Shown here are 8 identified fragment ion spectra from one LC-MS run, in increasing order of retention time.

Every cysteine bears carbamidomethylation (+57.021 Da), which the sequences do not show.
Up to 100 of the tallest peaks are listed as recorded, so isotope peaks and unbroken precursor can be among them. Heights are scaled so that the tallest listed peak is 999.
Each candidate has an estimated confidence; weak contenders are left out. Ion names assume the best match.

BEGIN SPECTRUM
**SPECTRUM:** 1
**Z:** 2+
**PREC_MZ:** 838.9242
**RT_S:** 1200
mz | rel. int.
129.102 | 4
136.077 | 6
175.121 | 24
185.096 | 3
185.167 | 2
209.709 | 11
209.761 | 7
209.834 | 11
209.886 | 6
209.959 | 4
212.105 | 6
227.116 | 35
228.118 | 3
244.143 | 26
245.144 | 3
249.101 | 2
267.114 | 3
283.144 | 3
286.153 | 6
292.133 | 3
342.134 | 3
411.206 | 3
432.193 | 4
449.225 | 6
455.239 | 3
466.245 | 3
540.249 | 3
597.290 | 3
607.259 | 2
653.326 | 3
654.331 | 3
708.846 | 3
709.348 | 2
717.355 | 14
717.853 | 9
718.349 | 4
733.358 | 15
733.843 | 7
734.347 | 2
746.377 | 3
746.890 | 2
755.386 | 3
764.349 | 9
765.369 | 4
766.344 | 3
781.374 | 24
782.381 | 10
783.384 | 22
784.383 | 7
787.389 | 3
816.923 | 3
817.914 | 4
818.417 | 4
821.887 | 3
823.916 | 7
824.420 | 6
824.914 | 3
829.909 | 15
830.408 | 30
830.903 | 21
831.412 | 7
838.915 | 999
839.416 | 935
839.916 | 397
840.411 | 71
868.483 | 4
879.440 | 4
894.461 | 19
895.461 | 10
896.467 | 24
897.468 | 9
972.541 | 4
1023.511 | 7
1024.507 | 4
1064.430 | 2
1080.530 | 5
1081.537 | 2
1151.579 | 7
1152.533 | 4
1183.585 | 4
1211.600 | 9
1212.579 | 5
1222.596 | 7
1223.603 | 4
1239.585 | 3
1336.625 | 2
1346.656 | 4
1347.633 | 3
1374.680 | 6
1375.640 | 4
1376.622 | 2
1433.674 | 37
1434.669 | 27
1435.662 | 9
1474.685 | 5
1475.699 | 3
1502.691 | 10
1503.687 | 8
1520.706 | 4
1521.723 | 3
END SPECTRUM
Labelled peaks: 175.121 (y1); 466.245 (y3); 597.290 (y4); 781.374 (y6); 894.461 (y7); 1023.511 (y8); 1151.579 (y9); 1222.596 (y10); 1336.625 (y11); 1433.674 (y12); 717.355 (y12^2); 244.143 (b2); 455.239 (b4); 654.331 (b6); 783.384 (b7); 896.467 (b8); 1211.600 (b11); 1374.680 (b12); 1502.691 (b13); 286.153 (y2-17); 449.225 (y3-17); 764.349 (y6-17); 708.846 (y12-17^2); 227.116 (b2-17); 765.369 (b7-18); 766.344 (b7-17); 879.440 (b8-17); 755.386 (a7); 1346.656 (a12); 829.909 (p-18^2); 830.408 (p-17^2); 838.915 (p^2); 185.096 (int PS); 212.105 (int PN); 283.144 (int PNA); 292.133 (int YQ); 411.206 (int PNAQ); 540.249 (int PNAQE); 607.259 (int PSMYQ); 136.077 (immonium Y); 228.118 (b2-17 13C); 245.144 (b2 13C); 709.348 (y12-17^2 13C); 717.853 (y12^2 13C); 718.349 (y12^2 13C2); 782.381 (y6 13C); 784.383 (b7 13C); 830.903 (p-17^2 13C); 831.412 (p-17^2 13C2); 839.416 (p^2 13C); 839.916 (p^2 13C2); 840.411 (p^2 13C3); 895.461 (y7 13C); 897.468 (b8 13C); 1024.507 (y8 13C); 1223.603 (y10 13C); 1434.669 (y12 13C); 1435.662 (y12 13C2); 1503.687 (b13 13C)
Leading candidate: SRPNAQELPSMYQR
Conf.: 0.99
Precursor mass error: +14.2 ppm
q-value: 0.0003
Termini: one end was not made by the enzyme
Order not fixed by the main ion series: S1-R2, P9-S10

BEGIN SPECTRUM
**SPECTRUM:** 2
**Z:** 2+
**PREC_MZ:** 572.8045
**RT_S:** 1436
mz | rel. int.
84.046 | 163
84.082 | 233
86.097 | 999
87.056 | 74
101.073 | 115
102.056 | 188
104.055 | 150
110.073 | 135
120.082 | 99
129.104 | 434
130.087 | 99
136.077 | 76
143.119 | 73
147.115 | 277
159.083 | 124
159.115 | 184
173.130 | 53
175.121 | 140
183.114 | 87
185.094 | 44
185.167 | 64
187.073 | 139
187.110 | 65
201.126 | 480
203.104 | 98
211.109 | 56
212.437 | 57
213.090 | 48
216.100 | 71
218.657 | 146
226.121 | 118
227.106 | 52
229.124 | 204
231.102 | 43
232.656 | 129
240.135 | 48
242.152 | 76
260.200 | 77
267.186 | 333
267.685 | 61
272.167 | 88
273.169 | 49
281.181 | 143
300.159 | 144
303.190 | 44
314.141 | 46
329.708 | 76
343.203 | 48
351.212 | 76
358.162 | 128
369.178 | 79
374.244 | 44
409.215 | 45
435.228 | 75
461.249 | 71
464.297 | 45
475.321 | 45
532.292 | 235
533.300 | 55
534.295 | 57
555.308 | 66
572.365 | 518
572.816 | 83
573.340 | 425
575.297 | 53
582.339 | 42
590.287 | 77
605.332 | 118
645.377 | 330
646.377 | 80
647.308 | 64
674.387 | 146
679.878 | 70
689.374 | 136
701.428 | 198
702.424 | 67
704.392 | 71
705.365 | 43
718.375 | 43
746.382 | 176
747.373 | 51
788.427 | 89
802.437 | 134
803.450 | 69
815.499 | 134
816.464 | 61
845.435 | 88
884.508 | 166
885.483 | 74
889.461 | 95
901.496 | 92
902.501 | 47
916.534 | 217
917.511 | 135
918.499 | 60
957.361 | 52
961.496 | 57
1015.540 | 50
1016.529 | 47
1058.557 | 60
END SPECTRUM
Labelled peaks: 147.115 (y1); 260.200 (y2); 374.244 (y3); 746.382 (y7); 845.435 (y8); 1015.540 (y10); 187.073 (b2); 300.159 (b3); 129.104 (y1-18); 130.087 (y1-17); 102.056 (a1); 272.167 (a3); 84.046 (immonium E-18); 84.082 (immonium K-17); 86.097 (immonium L/I); 87.056 (immonium N)
Leading candidate: EGLVEGGENIK
Conf.: 0.85
Alternative assignments: something else (prob. 0.15)
Precursor mass error: +15.1 ppm
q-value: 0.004
Termini: one end was not made by the enzyme
Order not fixed by the main ion series: E5-E8

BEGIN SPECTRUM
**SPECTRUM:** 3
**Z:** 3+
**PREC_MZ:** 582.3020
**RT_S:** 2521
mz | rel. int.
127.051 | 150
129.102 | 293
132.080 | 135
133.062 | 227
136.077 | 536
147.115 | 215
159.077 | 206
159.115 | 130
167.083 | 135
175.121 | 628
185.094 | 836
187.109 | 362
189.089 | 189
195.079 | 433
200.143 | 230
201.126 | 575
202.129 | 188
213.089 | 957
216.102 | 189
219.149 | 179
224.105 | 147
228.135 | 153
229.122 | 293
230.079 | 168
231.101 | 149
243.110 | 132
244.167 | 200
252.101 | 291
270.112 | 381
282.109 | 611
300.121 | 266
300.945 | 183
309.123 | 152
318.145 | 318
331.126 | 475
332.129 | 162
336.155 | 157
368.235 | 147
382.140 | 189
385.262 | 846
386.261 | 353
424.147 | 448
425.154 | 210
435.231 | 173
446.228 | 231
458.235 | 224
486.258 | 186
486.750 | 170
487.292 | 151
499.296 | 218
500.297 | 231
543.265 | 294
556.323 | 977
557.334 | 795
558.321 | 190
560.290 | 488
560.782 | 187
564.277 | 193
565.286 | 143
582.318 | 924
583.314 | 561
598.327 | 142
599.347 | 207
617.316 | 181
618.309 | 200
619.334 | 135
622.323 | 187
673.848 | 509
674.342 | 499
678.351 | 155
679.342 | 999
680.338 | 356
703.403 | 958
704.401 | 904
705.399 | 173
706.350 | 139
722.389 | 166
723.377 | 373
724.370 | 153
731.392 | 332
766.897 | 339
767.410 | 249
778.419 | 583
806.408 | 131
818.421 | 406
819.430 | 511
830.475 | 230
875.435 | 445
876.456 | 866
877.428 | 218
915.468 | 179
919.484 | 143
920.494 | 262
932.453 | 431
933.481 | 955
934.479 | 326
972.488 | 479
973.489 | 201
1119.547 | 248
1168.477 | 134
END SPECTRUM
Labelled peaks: 175.121 (y1); 622.323 (y6); 679.342 (y7); 778.419 (y8); 915.468 (y9); 458.235 (y9^2); 972.488 (y10); 486.750 (y10^2); 1119.547 (y11); 560.290 (y11^2); 673.848 (y13^2); 723.377 (y14^2); 766.897 (y15^2); 213.089 (b2); 300.121 (b3); 806.408 (y16-18^2); 195.079 (b2-18); 282.109 (b3-18); 185.094 (a2); 973.489 (y10 13C)
Leading candidate: DPSVNLFGHVGSTTASR
Conf.: 0.99
Precursor mass error: +17.3 ppm
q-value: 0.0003
Termini: one end was not made by the enzyme
Order not fixed by the main ion series: D1-P2, N5-L6, S12-S16

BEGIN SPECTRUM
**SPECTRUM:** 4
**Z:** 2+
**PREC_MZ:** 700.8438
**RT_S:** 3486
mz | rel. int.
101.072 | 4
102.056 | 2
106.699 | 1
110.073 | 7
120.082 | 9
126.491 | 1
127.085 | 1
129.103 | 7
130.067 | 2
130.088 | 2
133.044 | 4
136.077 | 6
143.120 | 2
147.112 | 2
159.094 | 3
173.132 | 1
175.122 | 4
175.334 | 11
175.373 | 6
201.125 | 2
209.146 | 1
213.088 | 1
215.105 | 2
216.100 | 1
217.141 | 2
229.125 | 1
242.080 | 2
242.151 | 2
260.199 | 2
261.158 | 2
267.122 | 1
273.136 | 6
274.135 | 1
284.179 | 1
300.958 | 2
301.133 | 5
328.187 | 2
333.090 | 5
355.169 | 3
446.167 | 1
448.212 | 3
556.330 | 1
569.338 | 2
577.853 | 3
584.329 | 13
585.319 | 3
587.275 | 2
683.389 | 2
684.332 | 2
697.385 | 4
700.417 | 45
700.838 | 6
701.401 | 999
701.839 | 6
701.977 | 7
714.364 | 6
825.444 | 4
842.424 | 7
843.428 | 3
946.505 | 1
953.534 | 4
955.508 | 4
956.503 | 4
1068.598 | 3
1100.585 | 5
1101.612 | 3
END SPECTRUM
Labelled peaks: 175.122 (y1); 714.364 (y6); 842.424 (y7); 955.508 (y8); 1068.598 (y9); 333.090 (b3); 700.838 (p^2); 101.072 (immonium Q); 120.082 (immonium F); 133.044 (immonium C(cam)); 136.077 (immonium Y); 843.428 (y7 13C); 956.503 (y8 13C)
Leading candidate: DGCLLQGTFYAR
Conf.: 0.85
Alternative assignments: something else (prob. 0.15)
Precursor mass error: +12.6 ppm
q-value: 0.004
Termini: one end was not made by the enzyme
Order not fixed by the main ion series: D1-C3, G7-A11

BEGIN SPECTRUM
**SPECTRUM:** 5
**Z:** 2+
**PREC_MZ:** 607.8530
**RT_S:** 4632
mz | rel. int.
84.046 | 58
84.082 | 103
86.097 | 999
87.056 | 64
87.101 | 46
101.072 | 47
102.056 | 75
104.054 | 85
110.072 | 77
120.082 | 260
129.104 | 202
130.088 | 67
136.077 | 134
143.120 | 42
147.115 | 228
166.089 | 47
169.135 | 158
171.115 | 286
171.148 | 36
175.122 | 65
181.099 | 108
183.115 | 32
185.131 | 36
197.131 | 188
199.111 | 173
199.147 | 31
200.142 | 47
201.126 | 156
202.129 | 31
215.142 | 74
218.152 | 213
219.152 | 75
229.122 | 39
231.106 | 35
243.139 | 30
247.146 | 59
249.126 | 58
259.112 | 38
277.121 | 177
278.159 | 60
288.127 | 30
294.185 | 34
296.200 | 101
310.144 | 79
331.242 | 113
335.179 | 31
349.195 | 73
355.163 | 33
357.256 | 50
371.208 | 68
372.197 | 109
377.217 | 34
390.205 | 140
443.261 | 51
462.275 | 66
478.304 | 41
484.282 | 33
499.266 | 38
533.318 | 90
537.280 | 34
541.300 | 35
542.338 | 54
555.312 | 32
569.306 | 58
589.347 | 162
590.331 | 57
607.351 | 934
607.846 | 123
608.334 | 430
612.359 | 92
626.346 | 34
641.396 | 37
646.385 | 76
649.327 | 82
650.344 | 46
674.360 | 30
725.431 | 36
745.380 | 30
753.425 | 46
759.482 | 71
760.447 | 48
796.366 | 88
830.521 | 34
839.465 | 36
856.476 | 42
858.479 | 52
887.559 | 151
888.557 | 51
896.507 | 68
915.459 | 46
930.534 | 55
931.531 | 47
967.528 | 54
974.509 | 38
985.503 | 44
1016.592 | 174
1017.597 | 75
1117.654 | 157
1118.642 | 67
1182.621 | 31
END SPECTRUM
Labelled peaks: 147.115 (y1); 278.159 (y2); 349.195 (y3); 462.275 (y4); 533.318 (y5); 759.482 (y7); 830.521 (y8); 887.559 (y9); 1016.592 (y10); 1117.654 (y11); 199.111 (b2); 569.306 (b6); 753.425 (b8); 129.104 (y1-18); 130.088 (y1-17); 181.099 (b2-18); 310.144 (b3-18); 171.115 (a2); 541.300 (a6); 725.431 (a8); 84.046 (immonium E-18); 84.082 (immonium K-17); 86.097 (immonium L/I); 102.056 (immonium E); 104.054 (immonium M); 87.101 (immonium L/I 13C); 888.557 (y9 13C); 1017.597 (y10 13C)
Leading candidate: PTEGALIALAMK
Conf.: 0.99
Precursor mass error: +14.3 ppm
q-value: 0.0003
Order not fixed by the main ion series: none

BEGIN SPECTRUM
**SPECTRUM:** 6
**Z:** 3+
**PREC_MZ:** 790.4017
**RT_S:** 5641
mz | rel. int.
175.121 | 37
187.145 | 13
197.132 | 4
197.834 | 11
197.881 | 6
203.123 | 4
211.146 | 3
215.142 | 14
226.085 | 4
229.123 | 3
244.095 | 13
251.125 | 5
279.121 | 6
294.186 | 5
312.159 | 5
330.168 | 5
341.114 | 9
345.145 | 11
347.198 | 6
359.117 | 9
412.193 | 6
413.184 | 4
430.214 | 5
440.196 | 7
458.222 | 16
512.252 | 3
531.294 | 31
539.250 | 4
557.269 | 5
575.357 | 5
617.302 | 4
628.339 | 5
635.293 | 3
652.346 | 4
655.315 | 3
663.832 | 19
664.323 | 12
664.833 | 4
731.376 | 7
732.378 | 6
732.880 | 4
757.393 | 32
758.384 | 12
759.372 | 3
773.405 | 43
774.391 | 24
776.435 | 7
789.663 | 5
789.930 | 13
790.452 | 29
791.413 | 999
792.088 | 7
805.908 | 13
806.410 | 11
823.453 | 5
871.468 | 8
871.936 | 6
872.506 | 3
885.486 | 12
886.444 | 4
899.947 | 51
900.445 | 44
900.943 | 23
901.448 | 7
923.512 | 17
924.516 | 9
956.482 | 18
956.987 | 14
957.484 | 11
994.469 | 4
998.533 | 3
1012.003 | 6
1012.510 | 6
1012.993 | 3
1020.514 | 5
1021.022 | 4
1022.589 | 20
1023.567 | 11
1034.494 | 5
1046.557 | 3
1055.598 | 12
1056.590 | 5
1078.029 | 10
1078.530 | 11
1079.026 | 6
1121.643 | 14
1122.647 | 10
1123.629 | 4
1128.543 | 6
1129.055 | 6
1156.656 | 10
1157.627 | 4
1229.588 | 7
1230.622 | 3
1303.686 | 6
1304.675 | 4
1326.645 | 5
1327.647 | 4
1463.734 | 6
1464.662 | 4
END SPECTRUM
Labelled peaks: 175.121 (y1); 531.294 (y4); 757.393 (y6); 885.486 (y7); 1055.598 (y9); 1156.656 (y10); 1303.686 (y11); 652.346 (y11^2); 1463.734 (y12); 805.908 (y13^2); 899.947 (y15^2); 956.482 (y16^2); 1020.514 (y17^2); 1078.029 (y18^2); 1128.543 (y19^2); 215.142 (b2); 330.168 (b3); 458.222 (b4); 628.339 (b6); 759.372 (b7); 1012.003 (y17-17^2); 197.132 (b2-18); 312.159 (b3-18); 187.145 (a2); 731.376 (a7); 244.095 (int DQ); 345.145 (int TDQ); 430.214 (int QIGM); 732.378 (a7 13C); 806.410 (y13^2 13C); 900.445 (y15^2 13C); 900.943 (y15^2 13C2); 901.448 (y15^2 13C3); 956.987 (y16^2 13C); 957.484 (y16^2 13C2); 1012.510 (y17-17^2 13C); 1021.022 (y17^2 13C); 1078.530 (y18^2 13C); 1079.026 (y18^2 13C2)
Leading candidate: ITDQIGMFCFTGLKPEQVER
Conf.: 0.99
Precursor mass error: +11.7 ppm
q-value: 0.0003
Termini: one end was not made by the enzyme
Order not fixed by the main ion series: G12-L13, P15-E16, Q17-E19

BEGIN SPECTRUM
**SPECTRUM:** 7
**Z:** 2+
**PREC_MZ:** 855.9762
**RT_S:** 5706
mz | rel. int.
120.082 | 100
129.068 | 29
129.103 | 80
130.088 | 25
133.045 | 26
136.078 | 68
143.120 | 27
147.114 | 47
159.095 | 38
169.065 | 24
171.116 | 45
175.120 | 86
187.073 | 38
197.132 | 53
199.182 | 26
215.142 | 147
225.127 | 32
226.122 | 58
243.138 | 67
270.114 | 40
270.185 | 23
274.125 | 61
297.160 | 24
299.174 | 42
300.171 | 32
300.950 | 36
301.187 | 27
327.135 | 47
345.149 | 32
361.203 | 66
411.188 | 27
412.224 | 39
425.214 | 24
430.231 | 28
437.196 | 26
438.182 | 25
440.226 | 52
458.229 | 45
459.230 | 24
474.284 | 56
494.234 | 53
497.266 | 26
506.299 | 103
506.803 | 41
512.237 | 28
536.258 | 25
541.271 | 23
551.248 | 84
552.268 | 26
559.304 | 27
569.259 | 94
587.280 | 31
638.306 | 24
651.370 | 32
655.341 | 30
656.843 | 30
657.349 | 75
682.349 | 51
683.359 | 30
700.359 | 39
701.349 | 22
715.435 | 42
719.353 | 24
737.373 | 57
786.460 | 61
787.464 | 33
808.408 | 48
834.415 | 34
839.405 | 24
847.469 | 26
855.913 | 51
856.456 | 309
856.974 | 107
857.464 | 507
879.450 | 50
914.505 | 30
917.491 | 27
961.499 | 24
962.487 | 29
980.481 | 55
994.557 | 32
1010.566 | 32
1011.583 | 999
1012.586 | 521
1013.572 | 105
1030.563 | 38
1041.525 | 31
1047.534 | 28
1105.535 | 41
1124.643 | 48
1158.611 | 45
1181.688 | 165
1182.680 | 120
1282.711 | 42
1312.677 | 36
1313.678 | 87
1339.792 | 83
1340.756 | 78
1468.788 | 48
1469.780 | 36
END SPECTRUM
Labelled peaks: 175.120 (y1); 361.203 (y2); 474.284 (y3); 715.435 (y5); 786.460 (y6); 914.505 (y7); 1011.583 (y8); 506.299 (y8^2); 1124.643 (y9); 1181.688 (y10); 1282.711 (y11); 1468.788 (y13); 243.138 (b2); 587.280 (b6); 700.359 (b7); 994.557 (y8-17); 225.127 (b2-18); 411.188 (b4-18); 512.237 (b5-18); 569.259 (b6-18); 682.349 (b7-18); 215.142 (a2); 847.469 (p-17^2); 143.120 (int GL-28); 171.116 (int GL); 187.073 (int EG); 226.122 (int PQ); 297.160 (int PQA); 300.171 (int LW); 159.095 (immonium W); 506.803 (y8^2 13C); 787.464 (y6 13C); 1012.586 (y8 13C); 1469.780 (y13 13C)
Leading candidate: EIEGTGLPQAQLLWR
Conf.: 0.99
Precursor mass error: +16.2 ppm
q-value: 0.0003
Termini: one end was not made by the enzyme
Order not fixed by the main ion series: E1-I2, E3-G4, Q11-L12

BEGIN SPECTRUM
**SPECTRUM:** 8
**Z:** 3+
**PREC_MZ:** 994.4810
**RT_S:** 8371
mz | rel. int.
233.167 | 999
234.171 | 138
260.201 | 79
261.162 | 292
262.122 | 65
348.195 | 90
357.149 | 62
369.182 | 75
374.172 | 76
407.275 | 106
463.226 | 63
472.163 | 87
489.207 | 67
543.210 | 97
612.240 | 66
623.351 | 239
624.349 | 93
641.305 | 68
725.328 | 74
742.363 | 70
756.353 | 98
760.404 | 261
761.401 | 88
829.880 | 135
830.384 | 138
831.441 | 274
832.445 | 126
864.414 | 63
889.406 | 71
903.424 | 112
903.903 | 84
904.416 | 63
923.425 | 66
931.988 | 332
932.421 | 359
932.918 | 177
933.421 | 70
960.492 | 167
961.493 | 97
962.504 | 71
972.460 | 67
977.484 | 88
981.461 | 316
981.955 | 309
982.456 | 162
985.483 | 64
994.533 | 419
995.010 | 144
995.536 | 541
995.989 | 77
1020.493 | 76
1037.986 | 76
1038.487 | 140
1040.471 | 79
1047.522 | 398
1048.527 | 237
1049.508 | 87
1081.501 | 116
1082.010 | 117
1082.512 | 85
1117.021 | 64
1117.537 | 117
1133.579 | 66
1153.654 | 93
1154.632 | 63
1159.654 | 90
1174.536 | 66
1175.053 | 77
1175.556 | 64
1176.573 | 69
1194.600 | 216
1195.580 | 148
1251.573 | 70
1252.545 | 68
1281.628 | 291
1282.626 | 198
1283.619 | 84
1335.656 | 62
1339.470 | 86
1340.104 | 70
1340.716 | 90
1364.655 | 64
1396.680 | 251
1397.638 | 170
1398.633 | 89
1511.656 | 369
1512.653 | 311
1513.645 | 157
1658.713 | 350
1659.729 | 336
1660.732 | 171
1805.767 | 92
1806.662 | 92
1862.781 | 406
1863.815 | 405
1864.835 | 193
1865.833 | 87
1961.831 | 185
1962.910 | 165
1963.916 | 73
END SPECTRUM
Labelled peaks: 260.201 (y2); 407.275 (y3); 623.351 (y5); 760.404 (y6); 831.441 (y7); 960.492 (y8); 1047.522 (y9); 1194.600 (y10); 1281.628 (y11); 641.305 (y11^2); 1511.656 (y13); 756.353 (y13^2); 1658.713 (y14); 829.880 (y14^2); 1805.767 (y15); 903.424 (y15^2); 981.461 (y17^2); 1037.986 (y18^2); 1081.501 (y19^2); 1117.021 (y20^2); 1174.536 (y21^2); 261.162 (b2); 348.195 (b3); 463.226 (b4); 1020.493 (b9); 1176.573 (b11); 923.425 (y16-17^2); 972.460 (y17-18^2); 1251.573 (y22-17^2); 889.406 (b8-18); 233.167 (a2); 374.172 (int SDK[Carbamyl]); 234.171 (a2 13C); 624.349 (y5 13C); 761.401 (y6 13C); 830.384 (y14^2 13C); 832.445 (y7 13C); 961.493 (y8 13C); 962.504 (y8 13C2); 981.955 (y17^2 13C); 982.456 (y17^2 13C2); 1038.487 (y18^2 13C); 1048.527 (y9 13C); 1082.010 (y19^2 13C); 1082.512 (y19^2 13C2); 1282.626 (y11 13C); 1283.619 (y11 13C2); 1512.653 (y13 13C); 1513.645 (y13 13C2); 1659.729 (y14 13C); 1660.732 (y14 13C2)
Leading candidate: FISDK[Carbamyl]DASIVGFFDDSFSEAHSEFLK
Conf.: 0.90
Precursor mass error: +14.9 ppm
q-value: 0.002
Order not fixed by the main ion series: F1-I2, V10-G11, S22-E23, L25-K26

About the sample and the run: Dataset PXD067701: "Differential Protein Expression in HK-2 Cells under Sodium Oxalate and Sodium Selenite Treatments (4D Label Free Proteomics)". The biological source of the sample is Homo sapiens. The sample: strain: HK-2; material: cells; treatment: sodium oxalate. Digestion protease: trypsin. Instrument: Q Exactive, HCD.